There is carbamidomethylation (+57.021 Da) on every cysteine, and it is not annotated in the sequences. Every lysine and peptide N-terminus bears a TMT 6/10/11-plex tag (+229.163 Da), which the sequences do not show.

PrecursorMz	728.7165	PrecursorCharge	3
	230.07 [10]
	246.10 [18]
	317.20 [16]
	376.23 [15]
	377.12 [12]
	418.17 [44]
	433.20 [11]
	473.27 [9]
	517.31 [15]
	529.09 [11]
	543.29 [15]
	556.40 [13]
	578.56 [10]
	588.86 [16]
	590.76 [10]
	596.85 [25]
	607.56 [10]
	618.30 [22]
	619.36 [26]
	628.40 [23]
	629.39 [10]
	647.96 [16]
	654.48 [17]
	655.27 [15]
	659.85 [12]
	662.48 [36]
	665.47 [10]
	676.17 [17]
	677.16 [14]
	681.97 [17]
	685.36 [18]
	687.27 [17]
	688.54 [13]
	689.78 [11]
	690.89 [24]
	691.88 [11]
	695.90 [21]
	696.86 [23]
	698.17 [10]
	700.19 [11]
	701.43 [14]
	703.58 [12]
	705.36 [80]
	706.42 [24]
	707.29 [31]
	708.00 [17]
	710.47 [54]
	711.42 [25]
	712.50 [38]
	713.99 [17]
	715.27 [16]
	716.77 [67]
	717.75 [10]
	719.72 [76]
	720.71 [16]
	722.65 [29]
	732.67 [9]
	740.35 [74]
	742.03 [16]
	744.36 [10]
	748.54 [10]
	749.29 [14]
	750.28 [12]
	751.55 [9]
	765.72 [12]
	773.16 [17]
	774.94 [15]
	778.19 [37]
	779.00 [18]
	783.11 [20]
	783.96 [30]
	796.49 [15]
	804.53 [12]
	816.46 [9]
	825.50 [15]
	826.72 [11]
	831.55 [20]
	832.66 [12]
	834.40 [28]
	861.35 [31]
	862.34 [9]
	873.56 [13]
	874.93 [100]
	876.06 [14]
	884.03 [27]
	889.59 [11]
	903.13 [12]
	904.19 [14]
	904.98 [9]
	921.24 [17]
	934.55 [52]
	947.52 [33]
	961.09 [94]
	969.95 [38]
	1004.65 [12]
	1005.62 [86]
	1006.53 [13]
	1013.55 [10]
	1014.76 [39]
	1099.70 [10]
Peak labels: y2 +AR 246.10, y3 +A 317.20, y4 +T 418.17, y5 +V 517.31, y6 +T 618.30, y7 +S 705.36, y8 +V 804.53, y9 +G 861.35, y12(2+) +DGM[+15.9949] 590.76, y13(2+) +G 619.36, y15(2+) +FL 749.29, b3 +NVI 556.40, b6 +MFL 947.52, b9(2+) +GDG 588.86, b10(2+) +M[+15.9949] 662.48, b11(2+) +G 690.89, b12(2+) +V 740.35, b13(2+) +S 783.96, b15(2+) +TV 884.03, b16(2+) +T 934.55, b17(2+) +A 969.95, b18(2+) +A 1005.62, b15-H2O(2+) 874.93, b17-H2O(2+) 961.09, b4 or y7-H2O 687.27, b5 or b14(2+) 834.40, y7 13C 706.42, y9 13C 862.34
Hits:
- NVIMFLGDGM[+15.9949]GVSTVTAAR | 99%
Mods: oxidation on M10
Formula: C91[13C]4H159N24[15N]O29S2
Bond coverage: 14 of 18
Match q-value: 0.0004
Measured neutral mass: 2183.128 Da

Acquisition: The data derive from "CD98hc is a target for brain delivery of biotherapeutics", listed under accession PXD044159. Source organism: Homo sapiens. The proteins underwent trypsin digestion. Spectra were recorded on Orbitrap Fusion using CID fragmentation. Low-resolution MS/MS; allow 0.5 m/z on fragment masses.